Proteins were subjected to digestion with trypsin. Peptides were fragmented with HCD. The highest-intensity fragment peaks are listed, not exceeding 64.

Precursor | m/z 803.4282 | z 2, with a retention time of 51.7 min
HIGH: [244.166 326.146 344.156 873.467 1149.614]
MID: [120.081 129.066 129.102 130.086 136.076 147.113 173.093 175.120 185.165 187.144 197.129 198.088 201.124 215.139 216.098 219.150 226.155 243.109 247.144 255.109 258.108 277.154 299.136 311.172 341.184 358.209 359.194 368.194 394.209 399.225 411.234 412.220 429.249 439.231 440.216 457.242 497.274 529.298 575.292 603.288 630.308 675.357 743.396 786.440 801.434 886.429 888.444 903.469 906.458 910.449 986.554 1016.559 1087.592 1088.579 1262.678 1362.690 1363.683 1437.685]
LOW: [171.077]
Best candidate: AGNTIYLSGSLGLDPK
Confidence: 99%
Modified residues: none; Molecular formula: C71H116N18O24; Mass error: +0.5 ppm; Backbone bonds with an ion: 11 of 15; Observed mass: 1604.842 Da; Order not fixed by the main ion series: A1-G2, G9-L11, G12-L13
Fragment ions:
mz,ion
147.113,y1
244.166,y2
359.194,y3
529.298,y5
786.440,y8
873.467,y9
986.554,y10
1149.614,y11
129.066,b2
243.109,b3
344.156,b4
457.242,b5
1362.690,b14
129.102,y1-H2O
130.086,y1-NH3
226.155,y2-H2O
341.184,y3-H2O
326.146,b4-H2O
439.231,b5-H2O
440.216,b5-NH3
429.249,a5
187.144,int(TI-CO)
197.129,int(TI-H2O)
198.088,int(NT-H2O)
201.124,int(LS)
215.139,int(TI)
216.098,int(NT)
277.154,int(IY)
399.225,int(LGLD)
136.076,imm Y
1363.683,b14 M+1